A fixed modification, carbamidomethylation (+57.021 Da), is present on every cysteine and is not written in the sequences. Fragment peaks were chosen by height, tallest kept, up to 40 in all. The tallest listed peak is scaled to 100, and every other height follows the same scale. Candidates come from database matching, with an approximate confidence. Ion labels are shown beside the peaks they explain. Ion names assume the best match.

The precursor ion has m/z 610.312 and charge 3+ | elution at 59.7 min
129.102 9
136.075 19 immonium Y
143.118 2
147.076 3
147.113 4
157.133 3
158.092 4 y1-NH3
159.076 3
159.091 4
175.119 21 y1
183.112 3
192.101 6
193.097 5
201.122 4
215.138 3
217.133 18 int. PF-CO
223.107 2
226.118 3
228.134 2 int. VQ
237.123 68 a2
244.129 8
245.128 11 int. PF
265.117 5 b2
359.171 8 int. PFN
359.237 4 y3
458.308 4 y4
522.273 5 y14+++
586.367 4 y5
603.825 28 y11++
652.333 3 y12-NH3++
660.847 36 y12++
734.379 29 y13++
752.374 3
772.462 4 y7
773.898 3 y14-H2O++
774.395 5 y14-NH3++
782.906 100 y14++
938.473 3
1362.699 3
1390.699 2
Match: TYPFNPSVESVQVALR with a sodium ion in place of a proton (+21.982 Da); the site is not settled
Assignment confidence: high, 90%
Also possible: none
Protein's organism: Phaeodactylum tricornutum

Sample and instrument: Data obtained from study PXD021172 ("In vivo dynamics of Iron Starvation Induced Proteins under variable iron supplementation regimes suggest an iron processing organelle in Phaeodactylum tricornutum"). Material from Phaeodactylum tricornutum was analysed. Recorded for this sample: material: cells. Protease: trypsin. The mass spectrometer was Q Exactive Plus.